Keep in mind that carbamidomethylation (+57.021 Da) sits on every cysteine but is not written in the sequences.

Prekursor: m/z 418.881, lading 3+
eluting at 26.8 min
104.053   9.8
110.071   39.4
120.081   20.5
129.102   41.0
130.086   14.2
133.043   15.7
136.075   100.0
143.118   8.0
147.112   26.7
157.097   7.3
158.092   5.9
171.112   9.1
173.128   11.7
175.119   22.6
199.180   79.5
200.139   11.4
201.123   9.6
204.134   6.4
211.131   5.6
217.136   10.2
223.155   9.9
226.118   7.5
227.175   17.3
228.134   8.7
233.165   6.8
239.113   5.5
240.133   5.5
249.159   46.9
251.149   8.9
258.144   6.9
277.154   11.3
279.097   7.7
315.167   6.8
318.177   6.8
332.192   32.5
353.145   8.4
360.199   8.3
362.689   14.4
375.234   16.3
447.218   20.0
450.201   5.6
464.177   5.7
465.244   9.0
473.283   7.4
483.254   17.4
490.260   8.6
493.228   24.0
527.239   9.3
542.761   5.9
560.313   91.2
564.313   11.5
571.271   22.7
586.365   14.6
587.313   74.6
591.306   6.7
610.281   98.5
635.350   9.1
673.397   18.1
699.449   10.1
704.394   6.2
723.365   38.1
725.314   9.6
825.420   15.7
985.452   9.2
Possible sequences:
* LGVCTHPDLSR, firm
Elemental formula: C52H87N17O17S; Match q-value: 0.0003; Measured neutral mass: 1253.621 Da
Peak assignments: 110.071 is Imm-H, 133.043 is Imm-C(cam), 143.118 is a2, 158.092 is y1-NH3, 171.112 is b2, 175.119 is y1, 362.689 is y6^2+, 375.234 is y3, 490.260 is y4, 493.228 is y8^2+, 542.761 is y9^2+, 571.271 is y10^2+, 587.313 is y5, 825.420 is y7, 985.452 is y8

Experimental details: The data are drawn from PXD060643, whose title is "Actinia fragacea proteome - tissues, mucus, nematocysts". Sample species: Actinia fragacea. The sample: material: nematocysts; extract: SDT buffer protein extract, trypsin digest. Proteins were proteolysed with trypsin. Which instrument? Q Exactive HF.